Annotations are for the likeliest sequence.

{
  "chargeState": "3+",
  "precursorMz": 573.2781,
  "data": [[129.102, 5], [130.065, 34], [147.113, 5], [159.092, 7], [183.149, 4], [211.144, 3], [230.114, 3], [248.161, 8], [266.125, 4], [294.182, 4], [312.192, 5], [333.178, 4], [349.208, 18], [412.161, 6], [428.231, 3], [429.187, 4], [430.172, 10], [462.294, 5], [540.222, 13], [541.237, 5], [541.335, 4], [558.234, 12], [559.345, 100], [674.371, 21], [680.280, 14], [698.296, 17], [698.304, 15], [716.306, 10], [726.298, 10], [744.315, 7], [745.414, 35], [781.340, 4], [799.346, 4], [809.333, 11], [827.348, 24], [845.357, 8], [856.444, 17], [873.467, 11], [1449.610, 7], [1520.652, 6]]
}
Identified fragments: 129.102 [y_1-H2O], 147.113 [y_1], 159.092 [immonium W], 183.149 [int PL-CO], 211.144 [int PL], 230.114 [int TQ], 248.161 [y_2], 266.125 [int HQ], 294.182 [int PLT-H2O], 312.192 [int PLT], 349.208 [y_3], 412.161 [b_3-H2O], 428.231 [y_8-H2O 2+], 429.187 [int YHQ], 430.172 [b_3], 462.294 [y_4], 540.222 [b_4-H2O], 541.335 [y_5-H2O], 558.234 [b_4], 559.345 [y_5], 674.371 [y_6], 726.298 [b_5-H2O], 744.315 [b_5], 745.414 [y_7], 827.348 [b_6-H2O], 845.357 [b_6], 856.444 [y_8-NH3], 873.467 [y_8]
What it could be: {"EYHQWTQADPLTTK": "99%"}
PTMs: none
Molecular formula: C77H112N20O25
Calculated monoisotopic mass: 1716.8107 Da
Precursor error: +1.0 ppm
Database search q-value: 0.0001
Order not shown by the fragments: E1-H3

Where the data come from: The study covers Spodoptera frugiperda and Trichoplusia ni. Conditions of this sample: strain: High Five; material: cells; extract: tryptic peptides, high pH reversed-phase prefractionated; method: MaxQuant Andromeda peak list, HCD FTMS. The protease here was trypsin. Where isotope peaks gave a fragment's charge, it was converted to its singly charged m/z.